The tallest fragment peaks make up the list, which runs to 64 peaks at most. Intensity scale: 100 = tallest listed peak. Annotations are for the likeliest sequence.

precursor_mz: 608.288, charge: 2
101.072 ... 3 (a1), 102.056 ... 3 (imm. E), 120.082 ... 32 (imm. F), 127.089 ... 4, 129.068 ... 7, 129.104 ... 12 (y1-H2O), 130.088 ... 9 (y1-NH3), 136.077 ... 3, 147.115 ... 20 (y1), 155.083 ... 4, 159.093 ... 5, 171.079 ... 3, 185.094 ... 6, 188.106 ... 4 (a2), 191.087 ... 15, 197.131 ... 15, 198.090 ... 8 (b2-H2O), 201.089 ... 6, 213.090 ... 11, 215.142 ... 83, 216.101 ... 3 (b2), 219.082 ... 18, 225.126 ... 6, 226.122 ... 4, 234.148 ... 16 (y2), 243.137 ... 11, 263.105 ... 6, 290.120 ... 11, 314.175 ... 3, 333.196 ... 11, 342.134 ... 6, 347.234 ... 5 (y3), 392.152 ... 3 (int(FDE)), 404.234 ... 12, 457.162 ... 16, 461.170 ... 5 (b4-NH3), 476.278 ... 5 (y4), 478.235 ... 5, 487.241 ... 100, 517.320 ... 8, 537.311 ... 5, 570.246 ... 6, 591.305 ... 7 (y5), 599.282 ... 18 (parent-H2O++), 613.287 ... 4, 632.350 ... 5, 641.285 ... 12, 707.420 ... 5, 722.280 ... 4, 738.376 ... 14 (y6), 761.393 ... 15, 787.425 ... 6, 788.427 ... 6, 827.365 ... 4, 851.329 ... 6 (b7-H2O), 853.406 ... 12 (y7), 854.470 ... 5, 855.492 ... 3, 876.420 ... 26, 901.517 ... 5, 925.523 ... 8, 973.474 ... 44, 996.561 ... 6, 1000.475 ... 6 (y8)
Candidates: {"QSFDFDEISK": "99%"}
Elemental formula: C54H78N12O20; Calculated monoisotopic mass: 1214.5455 Da; Bond coverage: 8 of 9; Organism: Leuconostoc gasicomitatum

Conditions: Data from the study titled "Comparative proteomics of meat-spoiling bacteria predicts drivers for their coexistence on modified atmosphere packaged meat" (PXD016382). Experimental condition: material: bacterial cells; medium: meat simulation medium; time: exponential growth phase. The digesting enzyme was trypsin. Recorded with HCD fragmentation (instrument: Q Exactive HF-X).